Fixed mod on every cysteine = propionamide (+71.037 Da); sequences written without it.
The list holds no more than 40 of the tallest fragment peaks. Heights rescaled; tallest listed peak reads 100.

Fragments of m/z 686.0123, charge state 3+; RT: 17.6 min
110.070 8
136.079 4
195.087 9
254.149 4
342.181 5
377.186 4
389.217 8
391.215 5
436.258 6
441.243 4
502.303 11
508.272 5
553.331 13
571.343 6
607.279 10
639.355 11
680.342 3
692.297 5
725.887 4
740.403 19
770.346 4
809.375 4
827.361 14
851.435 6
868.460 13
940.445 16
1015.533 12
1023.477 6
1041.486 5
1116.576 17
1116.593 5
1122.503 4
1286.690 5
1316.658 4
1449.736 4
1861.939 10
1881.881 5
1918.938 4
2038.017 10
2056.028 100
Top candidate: HGPVSEYGITFQTHIVDR, near certain
Modified residues: none
Cleavages seen: 14 of 17
Precursor neutral mass: 2055.015 Da
Residues the ladder does not order: P3-V4, S5-E6, V16-D17
Identified fragments: prec 2056.028 | y6 740.403 | y9 1116.576 | b9 940.445 | b8 827.361 | y7 868.460 | y8 1015.533 | y4 502.303 | y5 639.355 | b6 607.279 | y16 1861.939 | b2 195.087 | y3 389.217 | Imm-H 110.070 | b10-H2O 1023.477 | y7-NH3 851.435 | b17 1881.881 | b10 1041.486 | y11 1286.690 | b4 391.215 | y8++ 508.272 | int. GPV 254.149 | y17 1918.938 | y12 1449.736 | b7 770.346 | prec-NH3+++ 680.342

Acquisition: In terms of species, the sample is from Dicentrarchus labrax. Digestion protease: trypsin. Acquired on TripleTOF 5600.